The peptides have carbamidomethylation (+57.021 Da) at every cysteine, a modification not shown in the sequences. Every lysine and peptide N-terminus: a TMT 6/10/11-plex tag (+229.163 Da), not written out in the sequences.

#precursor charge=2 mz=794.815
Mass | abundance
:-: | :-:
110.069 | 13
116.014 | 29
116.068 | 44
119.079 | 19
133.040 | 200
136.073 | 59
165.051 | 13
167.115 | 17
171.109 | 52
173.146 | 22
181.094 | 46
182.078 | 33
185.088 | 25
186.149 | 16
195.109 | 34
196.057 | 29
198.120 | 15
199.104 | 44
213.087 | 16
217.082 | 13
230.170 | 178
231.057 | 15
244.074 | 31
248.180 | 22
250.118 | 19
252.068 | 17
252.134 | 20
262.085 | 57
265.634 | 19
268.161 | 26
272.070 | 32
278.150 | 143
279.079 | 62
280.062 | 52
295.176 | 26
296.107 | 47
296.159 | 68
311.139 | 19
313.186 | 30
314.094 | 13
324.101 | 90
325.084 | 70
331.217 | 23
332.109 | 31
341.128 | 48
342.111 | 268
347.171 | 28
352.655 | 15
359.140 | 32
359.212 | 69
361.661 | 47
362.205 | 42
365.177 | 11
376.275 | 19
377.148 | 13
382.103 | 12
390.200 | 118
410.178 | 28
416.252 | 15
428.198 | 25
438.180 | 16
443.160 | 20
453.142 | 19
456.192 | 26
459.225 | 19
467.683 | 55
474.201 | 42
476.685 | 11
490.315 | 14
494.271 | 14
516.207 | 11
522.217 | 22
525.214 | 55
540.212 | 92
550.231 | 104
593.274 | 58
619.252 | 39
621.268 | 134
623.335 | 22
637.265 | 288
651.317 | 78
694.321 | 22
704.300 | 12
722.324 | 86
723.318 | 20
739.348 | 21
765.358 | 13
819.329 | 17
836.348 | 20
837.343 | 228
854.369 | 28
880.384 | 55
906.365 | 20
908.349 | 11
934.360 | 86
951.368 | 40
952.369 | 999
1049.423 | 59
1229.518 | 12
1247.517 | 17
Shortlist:
- CCATDDPPTCY	very strong, 99%
Mods: only the fixed ones
Elemental formula: C61[13C]4H98N15[15N]O24S3
Monoisotopic mass: 1587.6207 Da
Bonds covered: 8 of 10
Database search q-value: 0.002
Cleavage: one end was not made by the enzyme
Residues whose order the peaks leave open: T4-D5, C10-Y11
Annotated peaks:
  342.111 y2
  443.160 y3
  540.212 y4
  637.265 y5
  390.200 b1
  550.231 b2
  621.268 b3
  837.343 b5
  952.369 b6
  1049.423 b7
  1247.517 b9
  324.101 y2-H2O
  619.252 y5-H2O
  704.300 b4-H2O
  819.329 b5-H2O
  934.360 b6-H2O
  1229.518 b9-H2O
  362.205 a1
  593.274 a3
  213.087 internal-DP
  217.082 internal-TD
  244.074 internal-TC-H2O
  262.085 internal-TC
  278.150 internal-PPT-H2O
  296.159 internal-PPT
  332.109 internal-TDD
  341.128 internal-PTC-H2O
  359.140 internal-PTC
  456.192 internal-PPTC
  230.170 intact tag

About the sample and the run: The sample was obtained from Canis lupus familiaris. Sample conditions: material: cerebrospinal fluid; multiplexed groups: intervertebral disc herniation and healthy control, with pooled internal standard. The sample was digested using trypsin. Spectra were acquired on Q Exactive Plus.